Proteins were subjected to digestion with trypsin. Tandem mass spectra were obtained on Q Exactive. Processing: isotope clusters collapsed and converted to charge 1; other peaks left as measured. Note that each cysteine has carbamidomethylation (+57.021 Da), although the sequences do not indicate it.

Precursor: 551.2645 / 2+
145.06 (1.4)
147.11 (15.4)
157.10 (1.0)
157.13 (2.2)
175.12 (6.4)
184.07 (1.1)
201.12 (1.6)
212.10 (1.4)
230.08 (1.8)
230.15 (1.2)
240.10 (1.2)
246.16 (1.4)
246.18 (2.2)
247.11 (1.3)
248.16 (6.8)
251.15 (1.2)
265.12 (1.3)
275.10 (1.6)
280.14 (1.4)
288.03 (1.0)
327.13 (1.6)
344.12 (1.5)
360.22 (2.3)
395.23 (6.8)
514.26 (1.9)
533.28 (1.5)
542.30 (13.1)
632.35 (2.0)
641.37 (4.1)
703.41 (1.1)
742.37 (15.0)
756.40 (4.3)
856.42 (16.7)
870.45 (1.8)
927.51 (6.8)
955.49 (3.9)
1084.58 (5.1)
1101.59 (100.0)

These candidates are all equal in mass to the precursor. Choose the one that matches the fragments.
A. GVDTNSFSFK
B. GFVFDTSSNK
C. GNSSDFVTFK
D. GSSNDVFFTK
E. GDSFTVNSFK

Best fit: D

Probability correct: 99%
Fragment matches: 145.06 b_2; 147.11 y_1; 230.15 y_2-H2O; 248.16 y_2; 395.23 y_3; 542.30 y_4; 641.37 y_5; 756.40 y_6; 870.45 y_7